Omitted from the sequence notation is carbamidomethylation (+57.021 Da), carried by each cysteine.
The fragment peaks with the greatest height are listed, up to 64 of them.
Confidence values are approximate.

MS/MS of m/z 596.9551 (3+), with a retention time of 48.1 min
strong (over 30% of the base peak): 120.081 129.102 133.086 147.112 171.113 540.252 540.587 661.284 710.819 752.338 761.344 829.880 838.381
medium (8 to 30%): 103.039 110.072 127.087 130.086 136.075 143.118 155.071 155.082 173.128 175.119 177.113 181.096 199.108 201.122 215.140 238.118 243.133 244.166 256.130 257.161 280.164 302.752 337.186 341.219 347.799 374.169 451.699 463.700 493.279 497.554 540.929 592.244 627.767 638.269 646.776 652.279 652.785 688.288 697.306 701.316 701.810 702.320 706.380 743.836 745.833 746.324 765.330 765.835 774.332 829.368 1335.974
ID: LGPTVFSADIQEAFQK with a calcium ion in place of two protons (+37.947 Da); the site is not settled
Match confidence: 0.40
Peak labels: 120.081 (immonium F); 127.087 (int GP-CO); 129.102 (y1-H2O); 130.086 (y1-NH3); 143.118 (a2); 147.112 (y1); 155.082 (int GP); 171.113 (b2); 173.128 (int TV-CO); 181.096 (int PT-H2O); 199.108 (int PT); 201.122 (int TV); 238.118 (int GPT-H2O); 256.130 (int GPT); 257.161 (y2-H2O); 493.279 (y4); 540.252 (y14 3+); 540.587 (y14 3+ iso1); 652.279 (y11-H2O 2+); 652.785 (y11-NH3 2+); 661.284 (y11 2+); 701.810 (y12-H2O 2+); 702.320 (y12-NH3 2+); 710.819 (y12 2+); 752.338 (y13-H2O 2+); 761.344 (y13 2+); 829.368 (y15-H2O 2+); 829.880 (y15-NH3 2+); 838.381 (y15 2+)

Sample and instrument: The sample was prepared from Salmo salar. Conditions of this sample: material: blood serum. The peptides result from digestion with trypsin. MS/MS on Q Exactive, fragmentation by HCD.